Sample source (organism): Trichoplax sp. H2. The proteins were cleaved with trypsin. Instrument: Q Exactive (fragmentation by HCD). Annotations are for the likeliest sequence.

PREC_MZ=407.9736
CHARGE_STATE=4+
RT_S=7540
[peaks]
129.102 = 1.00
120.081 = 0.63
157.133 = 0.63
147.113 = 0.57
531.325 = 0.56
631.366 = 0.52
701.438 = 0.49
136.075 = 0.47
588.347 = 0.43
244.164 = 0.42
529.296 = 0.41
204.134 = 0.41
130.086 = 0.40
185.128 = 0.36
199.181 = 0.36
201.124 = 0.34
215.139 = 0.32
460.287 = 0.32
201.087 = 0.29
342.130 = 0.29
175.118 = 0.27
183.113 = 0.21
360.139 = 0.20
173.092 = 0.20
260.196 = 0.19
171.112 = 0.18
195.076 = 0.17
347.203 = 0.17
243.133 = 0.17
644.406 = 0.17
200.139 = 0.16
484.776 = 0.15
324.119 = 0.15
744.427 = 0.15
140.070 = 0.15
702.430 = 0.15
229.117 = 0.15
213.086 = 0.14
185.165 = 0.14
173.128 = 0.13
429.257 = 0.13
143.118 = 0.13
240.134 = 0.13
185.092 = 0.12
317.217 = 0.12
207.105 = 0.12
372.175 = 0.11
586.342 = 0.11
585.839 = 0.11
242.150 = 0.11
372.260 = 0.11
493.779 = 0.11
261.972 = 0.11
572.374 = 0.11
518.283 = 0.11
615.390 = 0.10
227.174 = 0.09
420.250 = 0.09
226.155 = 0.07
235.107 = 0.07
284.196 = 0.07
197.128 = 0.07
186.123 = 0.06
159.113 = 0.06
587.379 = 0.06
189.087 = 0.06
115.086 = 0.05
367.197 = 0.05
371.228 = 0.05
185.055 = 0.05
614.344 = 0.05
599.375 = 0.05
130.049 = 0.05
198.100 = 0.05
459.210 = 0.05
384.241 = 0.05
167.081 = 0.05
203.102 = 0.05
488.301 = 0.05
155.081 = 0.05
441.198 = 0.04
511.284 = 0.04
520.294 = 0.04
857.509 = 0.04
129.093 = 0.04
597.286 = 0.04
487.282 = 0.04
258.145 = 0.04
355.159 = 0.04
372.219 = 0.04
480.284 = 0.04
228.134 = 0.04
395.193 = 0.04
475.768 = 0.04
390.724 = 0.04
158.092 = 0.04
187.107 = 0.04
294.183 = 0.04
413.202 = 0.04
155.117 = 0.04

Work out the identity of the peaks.
- y1-H2O, 129.102
- y1-NH3, 130.086
- y1, 147.113
- a2, 203.102
- b2-H2O, 213.086
- y2-H2O, 226.155
- y2, 244.164
- internal VLA, 284.196
- b3-H2O, 342.130
- b3, 360.139
- internal LEK, 371.228
- internal ELE, 372.175
- y3, 372.260
- y7-H2O(2+), 420.250
- y7(2+), 429.257
- b4-H2O, 441.198
- b4, 459.210
- y8-H2O(2+), 484.776
- y4, 487.282
- y8(2+), 493.779
- y9-H2O(2+), 520.294
- y9(2+), 529.296
- y10(2+), 585.839
- y10(2+) iso1, 586.342
- y6, 744.427
- y7, 857.509

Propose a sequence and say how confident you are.
ETEVLAELEKDKPK
Probability correct: 0.99